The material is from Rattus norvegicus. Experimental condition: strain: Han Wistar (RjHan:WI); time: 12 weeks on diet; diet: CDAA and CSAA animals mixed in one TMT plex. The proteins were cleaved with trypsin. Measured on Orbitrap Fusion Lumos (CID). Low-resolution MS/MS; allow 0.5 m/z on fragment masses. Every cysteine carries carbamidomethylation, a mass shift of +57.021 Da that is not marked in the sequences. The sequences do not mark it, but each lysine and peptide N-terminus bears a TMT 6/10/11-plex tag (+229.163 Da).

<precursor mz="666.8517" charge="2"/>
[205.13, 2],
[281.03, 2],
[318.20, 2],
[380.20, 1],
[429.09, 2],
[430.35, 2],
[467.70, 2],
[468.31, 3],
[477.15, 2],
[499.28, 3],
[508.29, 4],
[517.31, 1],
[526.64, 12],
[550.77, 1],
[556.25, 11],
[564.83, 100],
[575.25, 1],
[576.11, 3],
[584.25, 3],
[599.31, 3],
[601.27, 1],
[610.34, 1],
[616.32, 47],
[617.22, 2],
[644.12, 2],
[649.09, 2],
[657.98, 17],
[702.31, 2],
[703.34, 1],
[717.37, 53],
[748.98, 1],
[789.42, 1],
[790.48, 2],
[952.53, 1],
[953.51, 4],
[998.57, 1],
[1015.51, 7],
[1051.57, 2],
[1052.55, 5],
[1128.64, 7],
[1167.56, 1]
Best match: EASVTPSNLW - 0.99
Mass error: -2.7 ppm | Explained intensity: 43% | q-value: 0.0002 | Organism: Rattus norvegicus | Precursor neutral mass: 1331.689 Da | Termini: one end was not made by the enzyme
Assignments:
y1 205.13
y2 318.20
b3-18 499.28
b3 517.31
y5 or b4 616.32
precursor-18(2+) 657.98
y6 717.37
b8 1015.51
b9 1128.64